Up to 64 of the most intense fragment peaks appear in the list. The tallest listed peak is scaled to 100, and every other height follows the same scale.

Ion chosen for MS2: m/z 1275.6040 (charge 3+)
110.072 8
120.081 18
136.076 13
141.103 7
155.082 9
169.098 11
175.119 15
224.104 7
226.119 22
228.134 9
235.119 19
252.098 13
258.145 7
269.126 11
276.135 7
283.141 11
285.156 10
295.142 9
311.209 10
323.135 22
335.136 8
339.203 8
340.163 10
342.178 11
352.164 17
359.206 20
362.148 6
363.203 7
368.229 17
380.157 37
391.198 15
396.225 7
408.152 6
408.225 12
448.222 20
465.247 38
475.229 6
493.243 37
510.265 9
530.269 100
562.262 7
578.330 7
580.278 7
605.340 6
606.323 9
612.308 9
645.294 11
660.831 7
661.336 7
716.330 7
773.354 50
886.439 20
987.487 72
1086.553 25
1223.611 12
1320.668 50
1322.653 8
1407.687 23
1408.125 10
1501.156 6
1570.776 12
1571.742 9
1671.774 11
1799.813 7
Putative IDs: {"INGPAGLSNSVFYNDEAGAFQTYSPHVTLGADGNPSR at M+1": "40%", "INGPAGLSNSVFYN(+0.98)DEAGAFQTYSPHVTLGADGNPSR": "25%", "INGPAGLSNSVFYNDEAGAFQ(+0.98)TYSPHVTLGADGNPSR": "10%"}
Annotated peaks (top candidate):
  530.269 y5
  987.487 y10
  1320.668 b13
  773.354 y8
  493.243 b6-17
  1086.553 y11
  1407.687 y14
  226.119 internal-GPA
  886.439 y9
  448.222 internal-NSVF
  359.206 y3
  235.119 internal-PH
  120.081 immonium F
  175.119 y1
  136.076 immonium Y
  1570.776 y15
  1223.611 y12
  645.294 y6
  283.141 internal-GPAG
  269.126 internal-NGP
  169.098 internal-PA
  342.178 y3-17
  340.163 internal-NGPA
  285.156 b3
  606.323 b7-17
  612.308 y12^2
  510.265 b6
  228.134 b2
  155.082 internal-GP
  339.203 internal-PAGL
  110.072 immonium H
  661.336 y13^2 isotope
  660.831 y13^2
  716.330 y7
  276.135 internal-FQ
  141.103 internal-PA-28
  258.145 internal-GLS
  605.340 b7-18

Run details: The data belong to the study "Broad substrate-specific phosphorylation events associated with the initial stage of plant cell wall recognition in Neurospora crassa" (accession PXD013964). Species sampled: Neurospora crassa. Experimental condition: strain: FGSC 2489; genotype: wild type; medium: Vogel's salts, pre-grown on 2% sucrose; treatment: cellobiose; dose: 0.5%; time: 2 minute. Protease for the digest: trypsin. The data come from Q Exactive.